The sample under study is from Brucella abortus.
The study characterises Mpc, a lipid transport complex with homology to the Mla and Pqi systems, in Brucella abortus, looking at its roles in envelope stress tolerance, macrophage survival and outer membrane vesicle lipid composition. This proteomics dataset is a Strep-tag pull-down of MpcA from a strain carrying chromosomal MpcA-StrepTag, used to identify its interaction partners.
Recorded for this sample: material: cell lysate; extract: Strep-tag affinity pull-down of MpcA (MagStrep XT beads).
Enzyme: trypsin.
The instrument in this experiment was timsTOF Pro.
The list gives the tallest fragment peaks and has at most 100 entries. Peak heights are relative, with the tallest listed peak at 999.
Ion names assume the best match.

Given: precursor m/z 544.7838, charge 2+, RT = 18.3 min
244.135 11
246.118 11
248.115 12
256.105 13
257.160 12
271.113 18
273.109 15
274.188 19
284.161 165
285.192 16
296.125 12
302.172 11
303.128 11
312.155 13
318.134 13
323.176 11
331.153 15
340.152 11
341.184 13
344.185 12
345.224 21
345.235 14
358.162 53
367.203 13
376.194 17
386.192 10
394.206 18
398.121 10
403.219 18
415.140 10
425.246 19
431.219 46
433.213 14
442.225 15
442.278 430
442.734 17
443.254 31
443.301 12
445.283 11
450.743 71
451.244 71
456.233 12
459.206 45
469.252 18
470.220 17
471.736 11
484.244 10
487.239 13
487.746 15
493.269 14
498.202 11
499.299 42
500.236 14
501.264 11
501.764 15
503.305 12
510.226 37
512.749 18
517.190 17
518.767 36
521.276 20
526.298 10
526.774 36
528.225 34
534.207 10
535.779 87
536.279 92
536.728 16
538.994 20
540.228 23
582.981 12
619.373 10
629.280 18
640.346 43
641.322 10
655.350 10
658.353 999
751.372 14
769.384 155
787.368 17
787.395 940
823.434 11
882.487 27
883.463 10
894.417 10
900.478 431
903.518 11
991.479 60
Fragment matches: 274.188 (y(2) +VR), 345.224 (y(3) +A), 442.278 (y(4) +P), 658.353 (y(6) +DT), 787.395 (y(7) +E), 394.206 (y(7)++), 900.478 (y(8) +L), 450.743 (y(8)++), 501.264 (y(9)++ +T), 302.172 (b(3) +STL), 431.219 (b(4) +E), 257.160 (y(2)-NH3), 425.246 (y(4)-NH3), 526.298 (y(5)-NH3), 640.346 (y(6)-H2O), 641.322 (y(6)-NH3), 769.384 (y(7)-H2O), 883.463 (y(8)-NH3), 442.225 (y(8)-NH3++), 284.161 (b(3)-H2O), 528.225 (b(5)-H2O), 629.280 (b(6)-H2O), 403.219 (a(4)), 535.779 (p-H2O++), 340.152 (LED-H2O internal), 358.162 (LED internal), 459.206 (TLED internal), 451.244 (y(8)++ isotope), 536.279 (p-H2O++ isotope)
Peptide call: STLEDTPAVR
Probability correct: 99%
Modified residues: none
Chemical formula: C45H77N13O18
Monoisotopic mass: 1087.5510 Da
Precursor mass error: +1.9 ppm
Explained intensity: 80%
Backbone bonds with an ion: 7 of 9
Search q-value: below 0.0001
Measured neutral mass: 1087.553 Da
Order not fixed by the main ion series: D5-T6, V9-R10